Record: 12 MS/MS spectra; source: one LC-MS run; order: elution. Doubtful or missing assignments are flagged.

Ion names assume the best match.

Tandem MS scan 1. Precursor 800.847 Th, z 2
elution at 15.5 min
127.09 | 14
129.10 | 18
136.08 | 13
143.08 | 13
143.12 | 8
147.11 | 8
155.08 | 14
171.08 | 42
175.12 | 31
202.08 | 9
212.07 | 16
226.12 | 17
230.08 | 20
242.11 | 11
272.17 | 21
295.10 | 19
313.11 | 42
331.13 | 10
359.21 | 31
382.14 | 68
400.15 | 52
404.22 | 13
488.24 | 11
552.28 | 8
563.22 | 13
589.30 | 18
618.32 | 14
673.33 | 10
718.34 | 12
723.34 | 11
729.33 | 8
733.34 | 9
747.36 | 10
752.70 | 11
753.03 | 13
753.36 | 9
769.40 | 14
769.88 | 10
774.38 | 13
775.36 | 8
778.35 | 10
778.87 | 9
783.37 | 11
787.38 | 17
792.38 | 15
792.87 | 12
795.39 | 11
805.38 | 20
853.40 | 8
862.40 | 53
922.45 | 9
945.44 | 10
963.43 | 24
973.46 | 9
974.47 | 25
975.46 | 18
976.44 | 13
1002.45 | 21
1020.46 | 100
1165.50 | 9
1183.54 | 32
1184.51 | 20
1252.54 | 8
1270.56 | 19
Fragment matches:
1020.46,y10
862.40,y8
400.15,b5-H2O
313.11,b4-H2O
1183.54,y11
359.21,y3
175.12,y1
963.43,y9
272.17,y2
1002.45,y10-H2O
805.38,y7
230.08,b3
1270.56,y12
589.30,y5
212.07,b3-H2O
136.08,imm(Y)
563.22,b6-H2O
718.34,y6
488.24,y4
945.44,y9-H2O
331.13,b4
202.08,a3
1165.50,y11-H2O
1252.54,y12-H2O
Best match: (fo)-GGSTSYGTGSETESPR
How sure: 90%
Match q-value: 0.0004
Measured neutral mass: 1599.679 Da

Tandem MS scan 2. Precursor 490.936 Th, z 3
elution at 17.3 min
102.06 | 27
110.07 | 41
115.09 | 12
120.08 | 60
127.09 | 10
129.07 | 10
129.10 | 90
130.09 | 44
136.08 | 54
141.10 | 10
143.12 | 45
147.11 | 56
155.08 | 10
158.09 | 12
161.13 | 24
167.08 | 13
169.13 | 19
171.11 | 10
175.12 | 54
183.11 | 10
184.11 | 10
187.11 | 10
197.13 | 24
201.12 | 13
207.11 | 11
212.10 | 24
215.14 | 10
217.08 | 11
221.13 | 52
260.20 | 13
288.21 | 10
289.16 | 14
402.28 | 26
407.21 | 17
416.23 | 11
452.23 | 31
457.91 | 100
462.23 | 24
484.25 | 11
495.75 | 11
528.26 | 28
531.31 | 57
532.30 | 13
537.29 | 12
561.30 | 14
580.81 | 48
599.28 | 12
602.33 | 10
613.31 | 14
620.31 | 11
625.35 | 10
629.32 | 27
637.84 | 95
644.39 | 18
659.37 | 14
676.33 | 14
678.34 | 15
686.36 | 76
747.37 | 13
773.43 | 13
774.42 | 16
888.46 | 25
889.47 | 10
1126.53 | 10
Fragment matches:
457.91,y13^3
637.84,y12^2
129.10,y1-H2O
686.36,y13^2
531.31,y5
147.11,y1
580.81,y11^2
130.09,y1-NH3
102.06,imm(E)
629.32,y12-NH3^2
888.46,y8
197.13,b2
462.23,b9-NH3^2
169.13,a2
644.39,y6
613.31,b12^2
773.43,y7
599.28,int(PNSGKD)
537.29,y10^2
Best match: VPNSGKDEIE(me)AAVK
How sure: 20%
Next best: VPNSGKDEIEAAVK(me) [10%]
Measured neutral mass: 1469.786 Da

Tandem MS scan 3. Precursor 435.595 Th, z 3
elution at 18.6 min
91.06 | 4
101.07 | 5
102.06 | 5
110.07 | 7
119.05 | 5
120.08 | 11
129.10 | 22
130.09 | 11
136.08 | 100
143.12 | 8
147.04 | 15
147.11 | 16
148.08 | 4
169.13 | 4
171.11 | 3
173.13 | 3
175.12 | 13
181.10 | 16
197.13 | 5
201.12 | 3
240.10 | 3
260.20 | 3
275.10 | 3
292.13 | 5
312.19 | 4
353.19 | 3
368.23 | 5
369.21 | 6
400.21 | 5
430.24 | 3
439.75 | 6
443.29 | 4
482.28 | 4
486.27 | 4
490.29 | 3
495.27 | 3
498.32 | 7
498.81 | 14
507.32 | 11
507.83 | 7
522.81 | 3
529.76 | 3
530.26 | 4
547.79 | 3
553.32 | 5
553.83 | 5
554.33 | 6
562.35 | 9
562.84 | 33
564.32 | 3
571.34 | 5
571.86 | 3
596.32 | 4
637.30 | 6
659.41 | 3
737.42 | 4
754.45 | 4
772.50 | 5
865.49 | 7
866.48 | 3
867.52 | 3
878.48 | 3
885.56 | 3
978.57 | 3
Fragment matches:
136.08,imm(Y)
562.84,y9-NH3^2
129.10,y1-H2O
147.11,y1
498.81,y8-NH3^2
507.32,y8^2
130.09,y1-NH3
562.35,y9-H2O^2
498.32,y8-H2O^2
571.34,y9^2
102.06,imm(E)
292.13,b2
772.50,y6
101.07,imm(Q)
443.29,y7^2
885.56,y7
659.41,y5
275.10,b2-NH3
260.20,y2
Best match: YQQLIK(me2)ENLK
How sure: 85%
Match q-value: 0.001
Measured neutral mass: 1303.763 Da

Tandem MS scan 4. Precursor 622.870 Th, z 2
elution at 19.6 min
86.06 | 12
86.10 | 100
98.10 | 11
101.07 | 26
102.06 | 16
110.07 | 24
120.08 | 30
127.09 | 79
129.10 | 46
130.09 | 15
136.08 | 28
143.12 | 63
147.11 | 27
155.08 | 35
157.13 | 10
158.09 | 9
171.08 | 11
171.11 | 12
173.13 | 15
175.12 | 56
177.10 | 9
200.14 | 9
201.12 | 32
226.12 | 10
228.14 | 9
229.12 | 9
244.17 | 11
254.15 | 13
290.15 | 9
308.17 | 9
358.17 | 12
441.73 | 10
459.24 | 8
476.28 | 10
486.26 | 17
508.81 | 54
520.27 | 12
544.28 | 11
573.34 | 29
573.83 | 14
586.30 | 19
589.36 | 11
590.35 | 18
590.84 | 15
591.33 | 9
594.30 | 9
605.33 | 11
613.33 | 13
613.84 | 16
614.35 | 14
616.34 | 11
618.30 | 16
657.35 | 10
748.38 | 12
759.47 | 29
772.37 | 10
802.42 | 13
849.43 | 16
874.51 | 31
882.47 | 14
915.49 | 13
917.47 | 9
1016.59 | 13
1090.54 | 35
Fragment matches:
86.10,imm(L/I)
175.12,y1
508.81,y9^2
201.12,a2
874.51,y8
573.34,y10^2
759.47,y7
486.26,b4
102.06,imm(E)
614.35,p-NH3^2
1016.59,y9
589.36,y5
476.28,y4
229.12,b2
158.09,y1-NH3
Best match: VEK(me)DGLILTSR
How sure: 90%
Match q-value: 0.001
Measured neutral mass: 1243.725 Da

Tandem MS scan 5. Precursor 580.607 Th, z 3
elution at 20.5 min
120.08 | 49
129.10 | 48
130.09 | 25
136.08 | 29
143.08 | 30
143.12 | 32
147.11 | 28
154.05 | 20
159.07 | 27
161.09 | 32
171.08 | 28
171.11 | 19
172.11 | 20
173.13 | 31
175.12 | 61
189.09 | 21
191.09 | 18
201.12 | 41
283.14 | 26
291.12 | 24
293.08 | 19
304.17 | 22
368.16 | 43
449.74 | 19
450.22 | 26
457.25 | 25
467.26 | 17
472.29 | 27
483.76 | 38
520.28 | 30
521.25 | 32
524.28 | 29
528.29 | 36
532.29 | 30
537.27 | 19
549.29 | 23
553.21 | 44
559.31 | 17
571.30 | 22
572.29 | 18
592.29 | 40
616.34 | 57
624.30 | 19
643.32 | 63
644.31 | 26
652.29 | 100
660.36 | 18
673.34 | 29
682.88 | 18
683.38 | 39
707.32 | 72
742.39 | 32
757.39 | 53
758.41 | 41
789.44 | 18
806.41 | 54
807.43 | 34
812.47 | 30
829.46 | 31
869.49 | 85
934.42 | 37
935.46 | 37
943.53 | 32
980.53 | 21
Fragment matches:
652.29,b5
707.32,y7
643.32,y7-CH4SO
175.12,y1
553.21,b4
592.29,y6
934.42,b8
528.29,y6-CH4SO
742.39,y8-CH4SO
521.25,y5
450.22,y4
457.25,y5-CH4SO
Best match: DWH(cam)GVPGQVDAAM(ox)AGR
How sure: 45%
Next best: (cam)-DWHGVPGQVDAAM(ox)AGR [25%]
Measured neutral mass: 1738.799 Da

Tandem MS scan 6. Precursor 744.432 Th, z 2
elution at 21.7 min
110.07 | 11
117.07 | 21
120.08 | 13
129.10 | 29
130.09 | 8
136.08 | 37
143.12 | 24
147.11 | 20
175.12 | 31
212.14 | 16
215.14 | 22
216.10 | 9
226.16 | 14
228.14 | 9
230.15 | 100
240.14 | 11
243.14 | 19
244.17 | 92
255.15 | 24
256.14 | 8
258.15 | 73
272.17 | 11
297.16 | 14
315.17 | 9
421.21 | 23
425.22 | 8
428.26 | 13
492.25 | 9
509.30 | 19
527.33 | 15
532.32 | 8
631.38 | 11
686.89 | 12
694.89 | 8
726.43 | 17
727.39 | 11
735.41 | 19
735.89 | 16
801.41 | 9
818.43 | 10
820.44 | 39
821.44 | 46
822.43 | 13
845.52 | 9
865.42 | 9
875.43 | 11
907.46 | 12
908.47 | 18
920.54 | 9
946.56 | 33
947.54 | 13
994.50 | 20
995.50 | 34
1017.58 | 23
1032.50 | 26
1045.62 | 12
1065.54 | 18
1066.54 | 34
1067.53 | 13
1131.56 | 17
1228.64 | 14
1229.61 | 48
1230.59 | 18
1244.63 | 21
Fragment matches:
946.56,y8
129.10,y1-H2O
147.11,y1
631.38,y5
228.14,b3
845.52,y7
130.09,y1-NH3
425.22,b5-H2O
532.32,y4
Best match: AGVNTVTTLVENK(me)K
How sure: 30%
Next best: AGVNTVTTLVE(me)NKK [10%]
Measured neutral mass: 1486.849 Da

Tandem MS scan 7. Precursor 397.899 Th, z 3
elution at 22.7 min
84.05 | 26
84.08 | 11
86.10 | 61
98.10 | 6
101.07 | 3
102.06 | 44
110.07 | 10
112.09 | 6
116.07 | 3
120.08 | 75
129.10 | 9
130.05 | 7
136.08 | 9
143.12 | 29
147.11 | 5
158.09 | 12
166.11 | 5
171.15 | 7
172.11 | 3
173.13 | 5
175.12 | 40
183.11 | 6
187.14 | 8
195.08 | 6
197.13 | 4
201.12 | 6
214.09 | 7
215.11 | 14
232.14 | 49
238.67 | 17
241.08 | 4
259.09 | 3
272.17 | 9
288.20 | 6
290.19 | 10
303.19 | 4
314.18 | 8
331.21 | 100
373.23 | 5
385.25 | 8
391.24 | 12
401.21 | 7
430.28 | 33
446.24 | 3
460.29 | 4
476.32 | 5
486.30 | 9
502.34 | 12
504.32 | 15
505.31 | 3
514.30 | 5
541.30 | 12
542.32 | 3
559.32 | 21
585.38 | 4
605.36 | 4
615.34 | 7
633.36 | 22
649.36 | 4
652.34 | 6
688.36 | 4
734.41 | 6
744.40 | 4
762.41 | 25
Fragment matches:
331.21,y3
120.08,imm(F)
86.10,imm(L/I)
232.14,y2
102.06,imm(E)
175.12,y1
430.28,y4
84.05,imm(E-H2O)
762.41,b6
633.36,b5
559.32,y5
504.32,b4
158.09,y1-NH3
391.24,b3
290.19,b2
314.18,y3-NH3
734.41,a6
112.09,imm(R-NH3)
514.30,y9-NH3^2
373.23,b3-H2O
166.11,y3^2
744.40,b6-H2O
688.36,y6
241.08,int(EE-H2O)
259.09,int(EE)
Best match: FK(me)TIEEVVGR
How sure: 85%
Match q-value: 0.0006
Measured neutral mass: 1190.675 Da

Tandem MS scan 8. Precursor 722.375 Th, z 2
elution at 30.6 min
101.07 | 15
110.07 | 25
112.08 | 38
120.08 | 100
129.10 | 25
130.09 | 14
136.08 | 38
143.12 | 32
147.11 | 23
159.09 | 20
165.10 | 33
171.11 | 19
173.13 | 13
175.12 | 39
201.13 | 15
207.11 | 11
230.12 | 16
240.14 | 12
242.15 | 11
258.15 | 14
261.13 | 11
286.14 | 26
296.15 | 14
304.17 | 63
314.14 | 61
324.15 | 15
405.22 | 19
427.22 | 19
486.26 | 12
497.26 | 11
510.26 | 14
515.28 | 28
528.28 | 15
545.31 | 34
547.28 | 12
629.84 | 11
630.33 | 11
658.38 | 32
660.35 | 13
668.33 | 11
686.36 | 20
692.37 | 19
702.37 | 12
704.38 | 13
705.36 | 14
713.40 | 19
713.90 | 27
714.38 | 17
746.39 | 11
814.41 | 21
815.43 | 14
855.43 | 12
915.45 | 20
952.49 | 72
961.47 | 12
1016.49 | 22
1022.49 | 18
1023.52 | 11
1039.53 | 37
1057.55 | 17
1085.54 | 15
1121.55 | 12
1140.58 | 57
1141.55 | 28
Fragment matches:
120.08,imm(F)
952.49,y8
304.17,b2
1140.58,y10
175.12,y1
136.08,imm(Y)
1039.53,y9
545.31,y5
286.14,int(TSP)
692.37,y6
405.22,b3
1022.49,y9-NH3
528.28,y5-NH3
855.43,y7
Best match: FK(fo)TSPYFPTTAR
How sure: 75%
Next best: (fo)-FKTSPYFPTTAR [15%]
Measured neutral mass: 1442.735 Da

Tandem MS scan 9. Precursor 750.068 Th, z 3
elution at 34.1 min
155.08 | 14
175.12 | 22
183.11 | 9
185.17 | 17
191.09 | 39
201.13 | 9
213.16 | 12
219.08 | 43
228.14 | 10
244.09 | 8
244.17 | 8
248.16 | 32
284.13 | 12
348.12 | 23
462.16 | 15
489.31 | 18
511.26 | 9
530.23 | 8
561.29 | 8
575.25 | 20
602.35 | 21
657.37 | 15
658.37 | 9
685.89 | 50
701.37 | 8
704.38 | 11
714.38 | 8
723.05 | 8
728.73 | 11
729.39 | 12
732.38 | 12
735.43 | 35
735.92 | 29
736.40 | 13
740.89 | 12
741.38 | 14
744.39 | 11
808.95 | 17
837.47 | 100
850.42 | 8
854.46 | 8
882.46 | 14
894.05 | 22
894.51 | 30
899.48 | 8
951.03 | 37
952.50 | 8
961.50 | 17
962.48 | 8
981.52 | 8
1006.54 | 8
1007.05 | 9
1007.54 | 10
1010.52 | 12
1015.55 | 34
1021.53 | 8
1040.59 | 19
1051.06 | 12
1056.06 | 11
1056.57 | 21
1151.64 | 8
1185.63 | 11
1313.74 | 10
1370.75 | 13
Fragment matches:
837.47,y16^2
685.89,y13^2
219.08,b2
191.09,a2
951.03,y18^2
735.43,y14^2
1015.55,y19^2
248.16,y2
348.12,b3
575.25,b5
489.31,y4
961.50,y9
808.95,y15^2
657.37,y12^2
462.16,b4
155.08,b2-CH4SO
1370.75,y13
729.39,y7-NH3
1051.06,y20^2
744.39,p-NH3^3
1313.74,y12
1007.05,y19-NH3^2
1006.54,y19-H2O^2
244.09,int(EN)
Best match: M(ox)AENLGFVGPLK(me)SQAADQITK
How sure: 85%
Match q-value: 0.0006
Measured neutral mass: 2247.182 Da

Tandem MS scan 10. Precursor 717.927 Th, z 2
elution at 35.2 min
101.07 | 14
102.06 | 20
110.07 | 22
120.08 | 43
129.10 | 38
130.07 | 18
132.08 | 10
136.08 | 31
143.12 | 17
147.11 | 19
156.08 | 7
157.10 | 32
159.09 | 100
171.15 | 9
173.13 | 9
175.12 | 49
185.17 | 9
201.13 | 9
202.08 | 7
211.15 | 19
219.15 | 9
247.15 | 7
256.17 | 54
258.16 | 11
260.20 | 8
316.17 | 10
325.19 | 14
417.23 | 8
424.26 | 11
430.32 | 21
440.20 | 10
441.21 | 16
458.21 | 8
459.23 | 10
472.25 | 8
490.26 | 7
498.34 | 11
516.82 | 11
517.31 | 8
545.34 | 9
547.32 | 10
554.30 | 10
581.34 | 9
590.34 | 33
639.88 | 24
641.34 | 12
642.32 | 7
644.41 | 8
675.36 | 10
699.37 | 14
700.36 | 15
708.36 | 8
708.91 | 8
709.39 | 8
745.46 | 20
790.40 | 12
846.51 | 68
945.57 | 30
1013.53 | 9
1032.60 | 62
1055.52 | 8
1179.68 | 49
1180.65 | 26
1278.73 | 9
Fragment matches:
846.51,y7
1032.60,y9
256.17,b3
1179.68,y10
175.12,y1
120.08,imm(F)
129.10,a2
590.34,y10^2
157.10,b2
945.57,y8
639.88,y11^2
430.32,y3
745.46,y6
516.82,y9^2
173.13,int(VT-CO)
201.13,int(VT)
219.15,int(VF-CO)
1278.73,y11
545.34,y4
581.34,y10-H2O^2
472.25,b5-H2O
644.41,y5
708.91,p-H2O^2
490.26,b5
247.15,int(VF)
Best match: GVVFSVTTVDLK(me)R
How sure: 85%
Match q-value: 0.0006
Measured neutral mass: 1433.839 Da

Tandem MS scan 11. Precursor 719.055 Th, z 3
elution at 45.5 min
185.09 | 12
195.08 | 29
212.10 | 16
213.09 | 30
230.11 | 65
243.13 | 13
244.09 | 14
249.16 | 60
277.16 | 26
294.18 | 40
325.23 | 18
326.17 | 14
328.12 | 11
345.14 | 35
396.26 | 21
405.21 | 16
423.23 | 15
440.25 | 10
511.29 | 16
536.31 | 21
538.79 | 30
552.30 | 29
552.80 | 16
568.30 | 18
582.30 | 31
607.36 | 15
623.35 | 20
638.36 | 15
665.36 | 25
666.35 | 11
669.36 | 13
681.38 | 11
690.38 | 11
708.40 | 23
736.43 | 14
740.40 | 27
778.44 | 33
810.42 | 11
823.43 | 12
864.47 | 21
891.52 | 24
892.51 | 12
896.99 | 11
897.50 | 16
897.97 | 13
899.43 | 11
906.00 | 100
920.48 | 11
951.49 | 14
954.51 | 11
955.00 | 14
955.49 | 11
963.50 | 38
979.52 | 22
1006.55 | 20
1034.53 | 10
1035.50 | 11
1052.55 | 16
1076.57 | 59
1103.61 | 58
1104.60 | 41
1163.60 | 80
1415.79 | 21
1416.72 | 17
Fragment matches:
906.00,y16^2
230.11,b2
1103.61,y9
294.18,y2
963.50,y17^2
345.14,b3
778.44,y6
213.09,b2-NH3
552.30,y9^2
740.40,b7
277.16,y2-NH3
665.36,y5
891.52,y7
396.26,int(PAK(me2)A)
536.31,y4
1006.55,y8
325.23,int(PAK(me2))
568.30,int(PDILE)
212.10,b2-H2O
1052.55,b10
897.50,y16-NH3^2
405.21,y3-H2O
423.23,y3
607.36,int(PAK(me2)APN)
955.00,y17-NH3^2
326.17,int(PDI)
244.09,int(QD)
951.49,b9
669.36,b6
243.13,int(LE)
954.51,y17-H2O^2
1035.50,b10-NH3
328.12,b3-NH3
896.99,y16-H2O^2
810.42,b15^2
1034.53,b10-H2O
440.25,int(DPAK(me2))
Best match: TQDPAK(me2)APNTPDILEIEFK
How sure: 85%
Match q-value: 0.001
Measured neutral mass: 2154.143 Da

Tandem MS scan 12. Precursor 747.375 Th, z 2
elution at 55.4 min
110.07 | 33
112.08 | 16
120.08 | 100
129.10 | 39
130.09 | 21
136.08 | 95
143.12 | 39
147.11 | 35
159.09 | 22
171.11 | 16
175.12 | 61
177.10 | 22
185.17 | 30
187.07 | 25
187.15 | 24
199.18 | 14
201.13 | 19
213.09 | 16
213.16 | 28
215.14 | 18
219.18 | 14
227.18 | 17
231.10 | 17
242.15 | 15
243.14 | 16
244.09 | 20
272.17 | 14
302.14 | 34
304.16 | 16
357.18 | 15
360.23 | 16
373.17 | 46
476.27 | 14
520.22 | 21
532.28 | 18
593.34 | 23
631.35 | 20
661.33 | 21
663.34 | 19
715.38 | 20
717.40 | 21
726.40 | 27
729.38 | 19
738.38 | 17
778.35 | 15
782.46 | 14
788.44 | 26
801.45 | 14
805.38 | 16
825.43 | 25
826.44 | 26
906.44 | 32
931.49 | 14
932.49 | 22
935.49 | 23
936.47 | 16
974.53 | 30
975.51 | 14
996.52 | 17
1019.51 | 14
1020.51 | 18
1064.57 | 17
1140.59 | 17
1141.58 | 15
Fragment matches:
373.17,b4
129.10,y1-H2O
147.11,y1
302.14,b3
974.53,y8
788.44,y7
159.09,imm(W)
520.22,b5
130.09,y1-NH3
738.38,p-H2O^2
231.10,b2
213.09,b2-H2O
476.27,y4
Best match: (fo)-TTAAM(ox)WALQTVEK
How sure: 90%
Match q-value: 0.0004
Measured neutral mass: 1492.735 Da

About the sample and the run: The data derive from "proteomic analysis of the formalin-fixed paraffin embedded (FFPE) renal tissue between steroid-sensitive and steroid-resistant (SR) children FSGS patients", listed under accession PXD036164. In terms of species, the sample is from Homo sapiens. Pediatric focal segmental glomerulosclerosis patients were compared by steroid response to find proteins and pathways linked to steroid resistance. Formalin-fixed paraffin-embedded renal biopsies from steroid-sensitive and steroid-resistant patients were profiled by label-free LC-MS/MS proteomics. Sample details: material: kidney biopsy, formalin-fixed paraffin-embedded; clinical group: focal segmental glomerulosclerosis (children). Protein cleavage by trypsin. Instrument: Q Exactive HF, HCD.